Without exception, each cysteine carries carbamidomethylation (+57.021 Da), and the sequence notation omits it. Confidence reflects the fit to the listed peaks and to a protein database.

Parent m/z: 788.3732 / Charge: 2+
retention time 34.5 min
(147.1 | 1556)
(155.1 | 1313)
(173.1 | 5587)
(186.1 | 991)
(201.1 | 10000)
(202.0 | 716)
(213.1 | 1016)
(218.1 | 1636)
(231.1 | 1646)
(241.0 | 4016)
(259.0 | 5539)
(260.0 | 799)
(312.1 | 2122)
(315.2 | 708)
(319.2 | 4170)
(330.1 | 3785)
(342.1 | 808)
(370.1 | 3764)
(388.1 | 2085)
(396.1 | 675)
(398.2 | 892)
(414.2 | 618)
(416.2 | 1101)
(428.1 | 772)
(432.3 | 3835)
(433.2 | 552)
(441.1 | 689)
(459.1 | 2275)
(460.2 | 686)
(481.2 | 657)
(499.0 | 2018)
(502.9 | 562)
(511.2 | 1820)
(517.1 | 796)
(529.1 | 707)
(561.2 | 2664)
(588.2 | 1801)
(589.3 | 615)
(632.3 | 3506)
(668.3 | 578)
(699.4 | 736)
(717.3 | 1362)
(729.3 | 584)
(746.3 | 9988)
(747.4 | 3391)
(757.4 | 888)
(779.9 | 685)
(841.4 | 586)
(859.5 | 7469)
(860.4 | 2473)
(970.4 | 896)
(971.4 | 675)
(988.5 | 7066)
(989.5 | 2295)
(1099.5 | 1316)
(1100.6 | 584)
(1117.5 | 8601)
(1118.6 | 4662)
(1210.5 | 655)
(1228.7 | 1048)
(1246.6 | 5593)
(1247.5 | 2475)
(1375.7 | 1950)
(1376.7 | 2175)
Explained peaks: 147.1 y1; 218.1 y2; 319.2 y3; 432.3 y4; 561.2 y5; 632.3 y6; 746.3 y7; 859.5 y8; 988.5 y9; 1117.5 y10; 1246.6 y11; 1375.7 y12; 201.1 b2; 330.1 b3; 459.1 b4; 588.2 b5; 717.3 b6; 414.2 y4-H2O; 729.3 y7-NH3; 841.4 y8-H2O; 970.4 y9-H2O; 1099.5 y10-H2O; 1228.7 y11-H2O; 312.1 b3-H2O; 441.1 b4-H2O; 699.4 b6-H2O; 173.1 a2; 433.2 y4 13C; 460.2 b4 13C; 589.3 b5 13C; 747.4 y7 13C; 860.4 y8 13C; 989.5 y9 13C; 1100.6 y10-H2O 13C; 1118.6 y10 13C; 1247.5 y11 13C
Putative peptide: AEEEEEINAELTAK
Confidence in the match: 99%
Modified residues: none
Calculated monoisotopic mass: 1574.7312 Da
Matched intensity: 74%
Bonds covered: 12 of 13
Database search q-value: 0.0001
Source protein: Myosin-8 (MYH8, P13535)
Location: 929-942
Species: Homo sapiens
Observed mass: 1574.732 Da

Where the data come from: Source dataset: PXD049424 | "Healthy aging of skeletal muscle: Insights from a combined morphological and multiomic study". Sample from Homo sapiens. Experimental condition: material: skeletal muscle biopsy; clinical group: healthy (no neuromuscular disorder); extract: whole tissue protein lysate, tryptic digest. Proteins were cut into peptides with trypsin. MS instrument: Orbitrap Fusion Lumos | fragmentation: HCD. Fragment tolerance: 0.5 m/z.